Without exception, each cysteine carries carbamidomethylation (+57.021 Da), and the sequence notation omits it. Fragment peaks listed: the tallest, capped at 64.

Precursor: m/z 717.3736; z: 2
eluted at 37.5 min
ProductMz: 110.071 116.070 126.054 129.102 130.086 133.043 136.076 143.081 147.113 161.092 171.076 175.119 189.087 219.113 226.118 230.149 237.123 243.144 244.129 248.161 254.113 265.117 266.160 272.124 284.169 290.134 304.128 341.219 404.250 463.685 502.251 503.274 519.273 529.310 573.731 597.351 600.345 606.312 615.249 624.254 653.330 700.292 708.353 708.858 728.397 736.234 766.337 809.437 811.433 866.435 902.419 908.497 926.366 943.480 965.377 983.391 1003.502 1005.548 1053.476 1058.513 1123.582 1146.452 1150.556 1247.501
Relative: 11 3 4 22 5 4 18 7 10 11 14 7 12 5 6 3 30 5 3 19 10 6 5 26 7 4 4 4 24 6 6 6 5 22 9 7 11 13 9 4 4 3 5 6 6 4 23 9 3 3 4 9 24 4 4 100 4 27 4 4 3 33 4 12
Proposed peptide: RNNVIPN[Deamidated]GHFHK - 55%
Neutral mass: 1432.733 Da
Assigned peaks: imm H (110.071), y1-H2O (129.102), y1-NH3 (130.086), y1 (147.113), y2-H2O (266.160), y2 (284.169), b9++ (502.251), b5 (597.351), prec-H2O++ (708.353), prec-NH3++ (708.858), b7 (809.437), b8 (866.435), b9 (1003.502), b10 (1150.556)

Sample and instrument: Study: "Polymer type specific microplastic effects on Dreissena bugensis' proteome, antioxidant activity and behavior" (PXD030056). Taxon: Dreissena rostriformis bugensis. Sample conditions: material: digestive gland. Protein cleavage by trypsin. Acquired on Q Exactive HF-X.